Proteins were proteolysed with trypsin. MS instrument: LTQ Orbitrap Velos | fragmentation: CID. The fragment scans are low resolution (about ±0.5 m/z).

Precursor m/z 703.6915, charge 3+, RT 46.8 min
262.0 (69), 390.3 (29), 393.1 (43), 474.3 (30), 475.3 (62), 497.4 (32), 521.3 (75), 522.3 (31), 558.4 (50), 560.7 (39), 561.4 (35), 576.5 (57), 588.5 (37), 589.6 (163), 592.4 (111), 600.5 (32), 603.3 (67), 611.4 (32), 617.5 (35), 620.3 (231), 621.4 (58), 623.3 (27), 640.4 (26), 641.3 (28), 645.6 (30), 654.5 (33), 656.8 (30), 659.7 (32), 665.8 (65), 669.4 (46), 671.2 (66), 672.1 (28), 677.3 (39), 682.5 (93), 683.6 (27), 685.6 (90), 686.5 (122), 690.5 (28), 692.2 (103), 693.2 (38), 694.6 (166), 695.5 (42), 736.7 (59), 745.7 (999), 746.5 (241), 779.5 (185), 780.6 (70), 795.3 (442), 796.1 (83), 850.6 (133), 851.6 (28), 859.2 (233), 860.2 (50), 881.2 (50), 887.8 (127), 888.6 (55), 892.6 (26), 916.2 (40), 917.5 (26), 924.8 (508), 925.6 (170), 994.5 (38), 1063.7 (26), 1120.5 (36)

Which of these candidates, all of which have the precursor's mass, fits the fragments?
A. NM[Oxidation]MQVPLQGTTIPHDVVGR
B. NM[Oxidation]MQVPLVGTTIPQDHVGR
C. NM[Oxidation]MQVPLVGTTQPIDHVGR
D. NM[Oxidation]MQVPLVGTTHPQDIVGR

Answer: A
b and y ions with a match: 15 for A, 9 for B, 9 for C and 9 for D.

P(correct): 0.95
Annotated peaks: b3 at 393.1, b4 at 521.3, b4 iso1 at 522.3, y11^2+ at 576.5, a5 at 592.4, b5-17 at 603.3, b5 at 620.3, b5 iso1 at 621.4, y6 at 682.5, y6 iso1 at 683.6, y14^2+ at 745.7, y7 at 779.5, y7 iso1 at 780.6, y15^2+ at 795.3, y16^2+ at 859.2, y8 at 892.6, y17^2+ at 924.8